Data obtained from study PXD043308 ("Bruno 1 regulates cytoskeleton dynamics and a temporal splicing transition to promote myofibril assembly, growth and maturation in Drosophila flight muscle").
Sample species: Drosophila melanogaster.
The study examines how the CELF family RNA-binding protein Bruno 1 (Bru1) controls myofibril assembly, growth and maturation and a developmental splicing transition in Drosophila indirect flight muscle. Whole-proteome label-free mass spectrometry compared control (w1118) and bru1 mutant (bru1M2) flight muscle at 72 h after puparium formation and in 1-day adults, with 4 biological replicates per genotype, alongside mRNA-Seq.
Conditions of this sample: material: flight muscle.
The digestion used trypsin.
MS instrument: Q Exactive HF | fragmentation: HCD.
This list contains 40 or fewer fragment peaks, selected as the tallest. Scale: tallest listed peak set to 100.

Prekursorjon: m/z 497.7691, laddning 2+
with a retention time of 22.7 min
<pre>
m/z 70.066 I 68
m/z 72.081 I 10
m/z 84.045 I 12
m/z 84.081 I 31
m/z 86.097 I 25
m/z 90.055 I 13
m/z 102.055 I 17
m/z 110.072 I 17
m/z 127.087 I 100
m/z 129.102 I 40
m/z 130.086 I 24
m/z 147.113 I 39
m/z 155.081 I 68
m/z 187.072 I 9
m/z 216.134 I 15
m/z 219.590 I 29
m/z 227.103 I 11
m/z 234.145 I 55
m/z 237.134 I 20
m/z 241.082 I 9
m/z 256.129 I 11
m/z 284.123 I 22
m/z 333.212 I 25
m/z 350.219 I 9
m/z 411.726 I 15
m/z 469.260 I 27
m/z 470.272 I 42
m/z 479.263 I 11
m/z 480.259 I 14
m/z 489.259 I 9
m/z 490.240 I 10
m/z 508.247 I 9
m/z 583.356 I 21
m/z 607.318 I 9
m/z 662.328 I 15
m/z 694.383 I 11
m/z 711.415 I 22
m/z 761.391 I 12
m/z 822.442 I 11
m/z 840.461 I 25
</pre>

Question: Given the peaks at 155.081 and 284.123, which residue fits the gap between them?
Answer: A residue mass of 129.043, that of glutamate (E), matches the observed gap of 129.042.

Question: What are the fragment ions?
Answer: 147.113: y1+ +K; 234.145: y2+ +S; 333.212: y3+ +V; 470.272: y4+ +H; 583.356: y5+ +I; 711.415: y6+ +Q; 840.461: y7+ +E; 469.260: y8++ +P; 155.081: b2+ +GP; 284.123: b3+ +E; 662.328: b6+ +QIH; 761.391: b7+ +V; 129.102: y1-H2O+; 130.086: y1-NH3+; 216.134: y2-H2O+; 694.383: y6-NH3+; 822.442: y7-H2O+; 411.726: y7-H2O++; 127.087: a2+; 256.129: a3+; 489.259: parent-NH3++; 227.103: int PE; 237.134: int HV; 350.219: int IHV; 70.066: immonium P; 72.081: immonium V; 84.045: immonium E-H2O; 84.081: immonium K-NH3; 86.097: immonium L/I; 102.055: immonium E; 110.072: immonium H

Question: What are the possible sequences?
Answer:
1. GPEQIHVSK [almost certain]

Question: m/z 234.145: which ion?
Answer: It is y2+ at m/z 234.145: the last 2 residues (SK), charge 1+.

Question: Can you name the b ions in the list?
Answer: b2, b3, b6 and b7.

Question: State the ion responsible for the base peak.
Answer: The ion a2+ accounts for m/z 127.087: the first 2 residues (GP), charge 1+, minus CO.

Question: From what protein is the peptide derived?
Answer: Long-chain-fatty-acid--CoA ligase (ACSL1, Q9VVT8), residues 75 to 83; number of other genes with the same peptide: 1.